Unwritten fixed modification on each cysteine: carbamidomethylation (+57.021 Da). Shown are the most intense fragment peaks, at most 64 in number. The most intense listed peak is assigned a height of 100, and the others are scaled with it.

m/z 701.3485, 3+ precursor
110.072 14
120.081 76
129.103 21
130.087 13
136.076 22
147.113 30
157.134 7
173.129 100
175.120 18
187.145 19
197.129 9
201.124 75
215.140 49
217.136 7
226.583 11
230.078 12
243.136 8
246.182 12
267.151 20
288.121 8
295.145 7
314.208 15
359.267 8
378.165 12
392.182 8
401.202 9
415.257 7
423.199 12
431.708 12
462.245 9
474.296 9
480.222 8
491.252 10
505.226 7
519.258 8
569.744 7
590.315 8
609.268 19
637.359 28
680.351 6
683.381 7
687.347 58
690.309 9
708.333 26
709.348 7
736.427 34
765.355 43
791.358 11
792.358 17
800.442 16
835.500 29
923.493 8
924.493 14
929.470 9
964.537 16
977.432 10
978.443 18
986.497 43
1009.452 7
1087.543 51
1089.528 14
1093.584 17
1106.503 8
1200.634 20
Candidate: NDIHEVGPM[+15.9949]EEVVYDLVK
Assignment confidence: 0.99
Formula: C92H144N22O32S
Calculated mass: 2101.0038 Da
Mass error: +9.5 ppm
Backbone bonds with an ion: 15 of 17
Neutral mass: 2101.024 Da
Fragment ions:
110.072  imm H
129.103  y1-H2O
130.087  y1-NH3
136.076  imm Y
147.113  y1
230.078  b2
246.182  y2
359.267  y3
378.165  int(VYD)
392.182  int(YDL)
423.199  b8-NH3 2+
431.708  b8 2+
474.296  y4
480.222  b4
491.252  int(EVVY)
505.226  b9 2+
569.744  b10 2+
609.268  b5
637.359  y5
708.333  b6
736.427  y6
765.355  b7
835.500  y7
964.537  y8
1009.452  b9
1093.584  y9

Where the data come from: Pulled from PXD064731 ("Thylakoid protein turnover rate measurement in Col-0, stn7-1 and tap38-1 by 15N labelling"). The sample material stems from Arabidopsis thaliana. Recorded for this sample: strain: Col-0; genotype: wild type; treatment: 15N metabolic labelling. The digest was prepared with trypsin. Note that the data were acquired on Orbitrap Exploris 240 with HCD fragmentation.